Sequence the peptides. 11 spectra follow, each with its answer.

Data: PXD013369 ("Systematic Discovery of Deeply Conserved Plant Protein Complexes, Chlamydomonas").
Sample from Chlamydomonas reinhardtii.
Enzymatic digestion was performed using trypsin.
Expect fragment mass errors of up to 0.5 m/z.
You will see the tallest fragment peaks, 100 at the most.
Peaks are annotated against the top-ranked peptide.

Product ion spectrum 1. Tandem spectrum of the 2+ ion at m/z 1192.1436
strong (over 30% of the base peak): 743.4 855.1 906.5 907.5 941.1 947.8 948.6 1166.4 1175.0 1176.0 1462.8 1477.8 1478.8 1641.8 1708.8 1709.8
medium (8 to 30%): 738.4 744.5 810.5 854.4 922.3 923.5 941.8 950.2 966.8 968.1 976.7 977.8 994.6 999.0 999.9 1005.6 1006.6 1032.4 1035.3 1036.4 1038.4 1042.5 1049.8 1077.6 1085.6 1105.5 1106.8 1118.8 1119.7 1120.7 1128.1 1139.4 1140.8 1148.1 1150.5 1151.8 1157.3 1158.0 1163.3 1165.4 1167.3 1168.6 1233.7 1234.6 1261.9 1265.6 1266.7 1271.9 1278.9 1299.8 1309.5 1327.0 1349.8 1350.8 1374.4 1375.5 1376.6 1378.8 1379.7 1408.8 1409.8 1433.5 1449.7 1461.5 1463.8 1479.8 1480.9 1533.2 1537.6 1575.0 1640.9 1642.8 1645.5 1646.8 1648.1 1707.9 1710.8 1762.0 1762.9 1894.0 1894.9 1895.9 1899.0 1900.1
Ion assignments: y7 (743.4); y8 (906.5); y9 (1005.6); y10 (1118.8); y11 (1233.7); y14 (1575.0); y18 2+ (999.0); b7 (738.4); b11 (1150.5); b12 (1265.6); b13 (1378.8); b14 (1477.8); b15 (1640.9); y7 isotope (744.5); y9 isotope (1006.6); b12 isotope (1266.7)
Call: TLTAVHDAILDDLVYPTEIVGK
Confidence: probable, 90%

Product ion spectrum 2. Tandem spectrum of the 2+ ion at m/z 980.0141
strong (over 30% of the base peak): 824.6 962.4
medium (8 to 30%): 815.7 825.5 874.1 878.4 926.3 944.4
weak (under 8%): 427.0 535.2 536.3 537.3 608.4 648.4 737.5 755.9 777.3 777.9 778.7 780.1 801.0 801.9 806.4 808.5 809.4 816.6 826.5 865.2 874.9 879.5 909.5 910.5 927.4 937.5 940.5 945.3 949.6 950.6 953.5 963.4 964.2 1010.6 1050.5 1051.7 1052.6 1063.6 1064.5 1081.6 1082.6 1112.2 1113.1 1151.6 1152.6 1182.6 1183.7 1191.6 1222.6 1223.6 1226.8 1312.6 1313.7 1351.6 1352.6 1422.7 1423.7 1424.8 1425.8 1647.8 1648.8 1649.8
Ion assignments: y4 (535.2); y5 (648.4); y6 (777.3); y7 (878.4); y8 (949.6); y9 (1050.5); y10 (1151.6); y11 (1222.6); y12 (1351.6); y13 (1422.7); y16 (1647.8); y16 2+ (824.6); y17 2+ (874.1); b9 (808.5); b10 (909.5); b12 (1081.6); b13 (1182.6); b15 (1424.8); y16-H2O 2+ (815.7); y4 isotope (536.3); b9 isotope (809.4); y7 isotope (879.5); b10 isotope (910.5); y8 isotope (950.6); b12 isotope (1082.6); y10 isotope (1152.6); y11 isotope (1223.6); y12 isotope (1352.6); b15 isotope (1425.8)
Call: LVVPGAAEATTATEIC(+57.02)VTR
Confidence: secure, 99%

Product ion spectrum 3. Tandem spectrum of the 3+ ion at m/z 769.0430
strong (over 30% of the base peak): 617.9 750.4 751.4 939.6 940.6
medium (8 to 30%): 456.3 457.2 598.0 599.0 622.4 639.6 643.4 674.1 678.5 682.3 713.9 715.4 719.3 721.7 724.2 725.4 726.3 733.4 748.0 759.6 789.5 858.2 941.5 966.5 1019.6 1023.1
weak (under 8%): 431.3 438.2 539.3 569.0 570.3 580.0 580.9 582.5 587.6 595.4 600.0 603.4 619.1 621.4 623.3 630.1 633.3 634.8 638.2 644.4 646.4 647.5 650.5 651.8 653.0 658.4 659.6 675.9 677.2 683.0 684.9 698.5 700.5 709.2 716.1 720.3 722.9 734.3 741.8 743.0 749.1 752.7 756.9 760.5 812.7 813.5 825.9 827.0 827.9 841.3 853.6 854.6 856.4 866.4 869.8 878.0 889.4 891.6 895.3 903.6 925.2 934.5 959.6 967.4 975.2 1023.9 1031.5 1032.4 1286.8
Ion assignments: y4 (438.2); y5 (539.3); y7 (725.4); y8 (856.4); y9 (1019.6); y17 2+ (966.5); y18 2+ (1023.1); y7 isotope (726.3)
Call: FLLNM(+15.99)QHSEGIYMSVTGHPK
Confidence: secure, 98%

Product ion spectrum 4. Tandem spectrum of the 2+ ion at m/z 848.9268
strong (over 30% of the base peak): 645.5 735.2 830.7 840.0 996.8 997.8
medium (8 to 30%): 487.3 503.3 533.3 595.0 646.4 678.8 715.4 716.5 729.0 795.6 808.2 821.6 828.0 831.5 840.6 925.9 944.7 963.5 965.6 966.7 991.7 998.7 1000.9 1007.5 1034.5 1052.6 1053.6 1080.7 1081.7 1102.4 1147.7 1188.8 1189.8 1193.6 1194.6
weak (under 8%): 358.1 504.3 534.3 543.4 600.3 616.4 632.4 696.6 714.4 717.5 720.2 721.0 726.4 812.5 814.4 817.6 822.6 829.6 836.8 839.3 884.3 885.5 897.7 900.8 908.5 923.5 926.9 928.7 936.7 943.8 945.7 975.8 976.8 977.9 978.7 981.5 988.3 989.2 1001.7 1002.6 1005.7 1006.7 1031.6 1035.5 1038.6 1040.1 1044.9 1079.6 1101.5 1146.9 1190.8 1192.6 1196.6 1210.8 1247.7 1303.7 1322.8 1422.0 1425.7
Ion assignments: y5 (533.3); y6 (632.4); y7 (795.6); y9 (965.6); y10 (1080.7); y11 (1193.6); b3-NH3 (358.1); b4-NH3 (487.3); b5-NH3 (600.3); b6-H2O (714.4); b6-NH3 (715.4); b8-NH3 (885.5); precursor-H2O 2+ (840.0); y5 isotope (534.3); y9 isotope (966.7); y10 isotope (1081.7); y11 isotope (1194.6)
Call: QM(+15.99)VELDIGYVGEVTK
Confidence: secure, 99%

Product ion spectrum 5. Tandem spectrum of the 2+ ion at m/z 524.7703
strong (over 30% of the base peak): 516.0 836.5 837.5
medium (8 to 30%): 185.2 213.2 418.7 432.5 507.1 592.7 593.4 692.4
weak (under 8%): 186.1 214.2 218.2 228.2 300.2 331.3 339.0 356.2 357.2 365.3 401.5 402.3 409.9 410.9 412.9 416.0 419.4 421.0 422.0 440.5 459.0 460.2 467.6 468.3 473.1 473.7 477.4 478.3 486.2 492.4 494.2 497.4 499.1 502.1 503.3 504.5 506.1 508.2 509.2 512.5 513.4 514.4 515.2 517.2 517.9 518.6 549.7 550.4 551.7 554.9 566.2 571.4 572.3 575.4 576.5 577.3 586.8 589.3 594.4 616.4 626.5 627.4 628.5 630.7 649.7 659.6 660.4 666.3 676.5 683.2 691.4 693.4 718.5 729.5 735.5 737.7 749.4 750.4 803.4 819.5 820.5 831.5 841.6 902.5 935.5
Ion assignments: y6 (749.4); y7 (836.5); y7 2+ (418.7); y8 (935.5); b2 (213.2); b8 (902.5); a2 (185.2); precursor-H2O 2+ (516.0); y6 isotope (750.4); y7 isotope (837.5)
Call: LVSC(+57.02)EELAK
Confidence: secure, 99%

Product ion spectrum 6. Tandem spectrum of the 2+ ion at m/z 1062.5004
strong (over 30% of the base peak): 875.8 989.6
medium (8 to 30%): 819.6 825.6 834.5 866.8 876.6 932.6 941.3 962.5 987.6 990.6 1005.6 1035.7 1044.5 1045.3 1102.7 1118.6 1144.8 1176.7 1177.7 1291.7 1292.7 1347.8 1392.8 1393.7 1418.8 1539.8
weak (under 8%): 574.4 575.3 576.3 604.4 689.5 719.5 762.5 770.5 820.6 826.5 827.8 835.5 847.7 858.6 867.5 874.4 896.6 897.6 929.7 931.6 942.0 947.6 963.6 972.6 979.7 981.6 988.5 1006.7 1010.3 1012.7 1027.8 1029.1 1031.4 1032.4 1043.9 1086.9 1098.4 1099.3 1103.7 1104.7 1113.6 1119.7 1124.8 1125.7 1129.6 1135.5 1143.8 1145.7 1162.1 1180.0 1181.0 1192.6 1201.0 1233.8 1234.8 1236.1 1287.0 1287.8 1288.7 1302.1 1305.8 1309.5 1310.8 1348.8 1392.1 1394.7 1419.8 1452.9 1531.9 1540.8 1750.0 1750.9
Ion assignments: y7 (762.5); y8 (819.6); y9 (932.6); y10 (989.6); y11 (1102.7); y12 (1233.8); y13 (1347.8); y14 (1418.8); y15 (1531.9); y18 2+ (941.3); b11 (1192.6); b12 (1305.8); b14 (1419.8); y5-NH3 (574.4); y10-NH3 (972.6); b5-NH3 (576.3); b6-NH3 (689.5); b8-NH3 (874.4); b9-NH3 (1005.6); b10-NH3 (1118.6); y8 isotope (820.6); y10 isotope (990.6); b9-NH3 isotope (1006.7); y11 isotope (1103.7); b10-NH3 isotope (1119.7); y12 isotope (1234.8); y13 isotope (1348.8)
Call: QDYADLANMLGLGGNTVDEK
Confidence: secure, 99%

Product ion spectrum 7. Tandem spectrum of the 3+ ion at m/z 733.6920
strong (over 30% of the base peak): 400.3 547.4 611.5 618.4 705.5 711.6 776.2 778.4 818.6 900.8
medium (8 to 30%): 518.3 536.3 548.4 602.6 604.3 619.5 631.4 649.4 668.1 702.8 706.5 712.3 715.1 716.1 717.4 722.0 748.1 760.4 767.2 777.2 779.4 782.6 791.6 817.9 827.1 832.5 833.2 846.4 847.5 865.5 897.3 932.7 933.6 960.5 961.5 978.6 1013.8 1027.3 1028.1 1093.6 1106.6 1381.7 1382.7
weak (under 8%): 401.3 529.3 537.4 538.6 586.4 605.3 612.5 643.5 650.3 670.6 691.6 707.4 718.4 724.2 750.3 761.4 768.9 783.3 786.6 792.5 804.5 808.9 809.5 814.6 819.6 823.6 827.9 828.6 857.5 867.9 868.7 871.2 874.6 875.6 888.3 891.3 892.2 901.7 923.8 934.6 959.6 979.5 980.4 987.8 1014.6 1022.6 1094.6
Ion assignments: y4 (400.3); y5 (547.4); y6 (618.4); y7 (705.5); y8 (818.6); y9 (933.6); y10 (1093.6); y11 2+ (611.5); y12 2+ (668.1); y13 2+ (711.6); y14 2+ (776.2); y15 2+ (832.5); y16 2+ (897.3); y17 2+ (932.7); b5 (536.3); b6 (649.4); b7 (778.4); b8 (865.5); b9 (978.6); b10 (1106.6); b12 (1381.7); b13 2+ (748.1); b14 2+ (791.6); b15 2+ (827.1); b16 2+ (900.8); b19 2+ (1027.3); b5-H2O (518.3); b6-H2O (631.4); b7-H2O (760.4); b9-H2O (960.5); b14-H2O 2+ (782.6); y4 isotope (401.3); b5 isotope (537.4); y5 isotope (548.4); y6 isotope (619.5); b6 isotope (650.3); y7 isotope (706.5); b7-H2O isotope (761.4); b7 isotope (779.4); y8 isotope (819.6); y9 isotope (934.6); b9-H2O isotope (961.5); b9 isotope (979.5); y10 isotope (1094.6); b12 isotope (1382.7)
Call: ATYAELESIQC(+57.02)DLSAFPGVK
Confidence: secure, 99%

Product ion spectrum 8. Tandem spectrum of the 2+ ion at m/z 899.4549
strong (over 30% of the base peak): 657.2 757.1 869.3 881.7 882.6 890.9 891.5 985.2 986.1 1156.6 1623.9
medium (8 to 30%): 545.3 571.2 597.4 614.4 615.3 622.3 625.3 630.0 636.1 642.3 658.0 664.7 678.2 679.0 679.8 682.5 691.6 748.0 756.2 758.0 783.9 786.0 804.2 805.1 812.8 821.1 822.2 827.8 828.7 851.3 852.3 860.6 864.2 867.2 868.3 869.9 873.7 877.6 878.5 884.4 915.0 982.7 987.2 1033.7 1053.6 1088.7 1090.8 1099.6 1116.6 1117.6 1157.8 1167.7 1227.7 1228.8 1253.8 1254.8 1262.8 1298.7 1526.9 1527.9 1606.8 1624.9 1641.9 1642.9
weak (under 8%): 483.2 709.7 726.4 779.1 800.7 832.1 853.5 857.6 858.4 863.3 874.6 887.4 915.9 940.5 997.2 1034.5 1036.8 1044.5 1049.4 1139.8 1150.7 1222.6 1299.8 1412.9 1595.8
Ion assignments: y4 (545.3); y5 (682.5); y9 (1156.6); y10 (1227.7); y11 (1298.7); y12 (1412.9); y13 (1526.9); y14 (1641.9); b5 (571.2); b6 (642.3); b10 (1116.6); b11 (1253.8); b14 (1623.9); y9-NH3 (1139.8); b4-NH3 (483.2); b6-NH3 (625.3); b8-H2O (884.4); b10-NH3 (1099.6); b14-NH3 (1606.8); a14 (1595.8); a6 or y10 2+ (614.4); precursor-H2O 2+ (890.9); b10 isotope (1117.6); y9 isotope (1157.8); y10 isotope (1228.8); b11 isotope (1254.8); y11 isotope (1299.8); y13 isotope (1527.9); b14 isotope (1624.9); y14 isotope (1642.9)
Call: RDNNAAPYTLHQLER
Confidence: secure, 99%

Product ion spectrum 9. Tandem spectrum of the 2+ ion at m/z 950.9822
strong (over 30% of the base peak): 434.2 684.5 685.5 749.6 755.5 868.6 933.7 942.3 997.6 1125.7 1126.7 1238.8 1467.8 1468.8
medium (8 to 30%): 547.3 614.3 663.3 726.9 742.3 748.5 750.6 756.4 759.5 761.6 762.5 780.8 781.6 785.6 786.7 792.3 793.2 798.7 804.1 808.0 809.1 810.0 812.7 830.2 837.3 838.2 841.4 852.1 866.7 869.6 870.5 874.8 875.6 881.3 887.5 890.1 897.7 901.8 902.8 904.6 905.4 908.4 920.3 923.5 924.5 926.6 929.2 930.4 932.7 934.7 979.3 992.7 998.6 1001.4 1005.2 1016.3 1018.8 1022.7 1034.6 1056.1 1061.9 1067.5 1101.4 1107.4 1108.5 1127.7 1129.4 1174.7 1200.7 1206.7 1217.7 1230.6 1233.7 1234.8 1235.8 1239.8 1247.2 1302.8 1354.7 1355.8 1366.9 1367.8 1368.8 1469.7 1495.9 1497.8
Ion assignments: y4 (434.2); y5 (547.3); y6 (684.5); y7 (755.5); y8 (868.6); y9 (997.6); y10 (1125.7); y11 (1238.8); y12 (1366.9); y13 (1495.9); y14 2+ (812.7); b5 (663.3); b7 (904.6); b10 (1217.7); b11 (1354.7); b12 (1467.8); b6-NH3 (759.5); b7-NH3 (887.5); b10-NH3 (1200.7); y13 2+ or a6 (748.5); precursor-H2O 2+ (942.3); y6 isotope (685.5); y7 isotope (756.4); b7 isotope (905.4); y9 isotope (998.6); y10 isotope (1126.7); y11 isotope (1239.8); b11 isotope (1355.8); y12 isotope (1367.8); b12 isotope (1468.8)
Call: YNQEQIQELAHISATR
Confidence: secure, 99%

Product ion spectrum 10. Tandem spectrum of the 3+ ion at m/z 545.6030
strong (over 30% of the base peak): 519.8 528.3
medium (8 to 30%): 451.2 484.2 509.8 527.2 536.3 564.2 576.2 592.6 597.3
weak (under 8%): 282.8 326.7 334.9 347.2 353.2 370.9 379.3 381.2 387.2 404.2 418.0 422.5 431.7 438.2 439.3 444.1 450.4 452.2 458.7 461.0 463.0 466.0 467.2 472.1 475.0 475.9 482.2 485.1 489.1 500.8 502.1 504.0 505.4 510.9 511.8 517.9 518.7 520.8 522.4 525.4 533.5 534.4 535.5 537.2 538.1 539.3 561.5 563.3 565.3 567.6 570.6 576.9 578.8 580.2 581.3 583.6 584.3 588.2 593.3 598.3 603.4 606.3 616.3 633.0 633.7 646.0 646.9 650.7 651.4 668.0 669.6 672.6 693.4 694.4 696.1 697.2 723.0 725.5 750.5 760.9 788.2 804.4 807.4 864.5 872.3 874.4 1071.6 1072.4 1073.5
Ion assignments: y3 (451.2); y4 (564.2); y5 (693.4); y6 2+ (404.2); y8 2+ (519.8); y9 2+ (576.2); y12 2+ (725.5); b6 (597.3); b10 (1071.6); b10 2+ (536.3); b11 2+ (592.6); b5-NH3 (467.2); b10-H2O 2+ (527.2); b5 or y7 2+ (484.2); y3 isotope (452.2); y4 isotope (565.3); b6 isotope (598.3); y5 isotope (694.4); b10 isotope (1072.4)
Call: ANGQIIAC(+57.02)NEIFER
Confidence: secure, 99%

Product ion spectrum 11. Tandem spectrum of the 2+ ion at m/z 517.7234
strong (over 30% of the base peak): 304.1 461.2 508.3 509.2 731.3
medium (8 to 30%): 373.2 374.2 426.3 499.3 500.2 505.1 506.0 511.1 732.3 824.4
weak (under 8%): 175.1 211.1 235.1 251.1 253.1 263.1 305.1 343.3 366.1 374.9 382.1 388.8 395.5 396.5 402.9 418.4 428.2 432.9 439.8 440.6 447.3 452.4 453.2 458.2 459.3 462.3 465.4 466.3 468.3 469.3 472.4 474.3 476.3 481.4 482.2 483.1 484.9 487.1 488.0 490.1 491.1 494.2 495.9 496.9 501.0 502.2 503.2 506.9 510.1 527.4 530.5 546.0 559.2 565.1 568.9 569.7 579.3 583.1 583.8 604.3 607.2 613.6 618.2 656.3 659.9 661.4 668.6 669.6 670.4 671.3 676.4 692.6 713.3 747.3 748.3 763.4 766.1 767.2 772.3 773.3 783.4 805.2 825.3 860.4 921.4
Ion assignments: y1 (175.1); y2 (304.1); y4 (476.3); y5 (607.2); y6 (767.2); y7 (824.4); y8 (921.4); y8 2+ (461.2); b2 (211.1); b4 (428.2); b5 (559.2); b7 (731.3); b8 (860.4); b7-H2O (713.3); precursor-H2O 2+ (508.3); b7 isotope (732.3); y7 isotope (825.3)
Call: LPGC(+57.02)MGDER
Confidence: secure, 99%